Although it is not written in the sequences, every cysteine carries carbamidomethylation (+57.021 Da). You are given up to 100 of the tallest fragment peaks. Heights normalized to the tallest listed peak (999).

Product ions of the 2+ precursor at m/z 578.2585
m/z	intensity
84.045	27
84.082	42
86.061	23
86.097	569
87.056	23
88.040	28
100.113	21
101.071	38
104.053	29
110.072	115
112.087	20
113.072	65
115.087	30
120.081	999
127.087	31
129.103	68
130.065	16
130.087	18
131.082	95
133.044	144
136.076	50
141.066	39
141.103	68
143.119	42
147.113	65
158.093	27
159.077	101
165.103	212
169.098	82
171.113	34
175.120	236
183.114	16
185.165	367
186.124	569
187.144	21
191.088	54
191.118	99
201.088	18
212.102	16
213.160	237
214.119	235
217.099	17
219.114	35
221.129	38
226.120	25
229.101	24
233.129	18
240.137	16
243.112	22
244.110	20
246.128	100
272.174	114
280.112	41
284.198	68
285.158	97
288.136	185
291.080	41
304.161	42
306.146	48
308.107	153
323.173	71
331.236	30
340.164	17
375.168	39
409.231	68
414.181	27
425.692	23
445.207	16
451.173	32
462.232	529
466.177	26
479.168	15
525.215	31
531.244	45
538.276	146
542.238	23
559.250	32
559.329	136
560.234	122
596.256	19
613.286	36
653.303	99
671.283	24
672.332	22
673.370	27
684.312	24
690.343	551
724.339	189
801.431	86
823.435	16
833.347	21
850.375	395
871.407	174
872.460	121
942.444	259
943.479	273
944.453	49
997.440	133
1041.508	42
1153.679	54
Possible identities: {"GTFCIN[Deamidated]GTER": "99%"}
Modified residues: deamidation on N6
Explained intensity: 45%
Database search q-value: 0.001
From protein: DNA-directed RNA polymerase subunit beta (rpoB, A0ABY3Z409)
Position in protein: 152-161
Species: Streptomyces rimosus
Observed mass: 1154.502 Da
Fragment annotation: y_1 175.120, y_2 304.161, y_4 462.232, y_6 690.343, y_7 850.375, y_7^2 425.692, y_8 997.440, b_2 159.077, b_3 306.146, b_4 466.177, y_1-NH3 158.093, y_4-NH3 445.207, y_5-H2O 559.250, y_5-NH3 560.234, y_6-H2O 672.332, y_7-NH3 833.347, b_2-H2O 141.066, b_3-H2O 288.136, a_2 131.082, internal FC-CO 280.112, internal FC 308.107, imm E-H2O 84.045, imm L/I 86.097, imm R-NH3 112.087, imm F 120.081, imm C(cam) 133.044

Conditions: Biological source: Streptomyces rimosus subsp. rimosus. Experimental condition: material: cells. The sample was digested using trypsin. The experiment used Q Exactive HF as its mass spectrometer. Charge deconvolution was applied to those fragments whose charge was readable.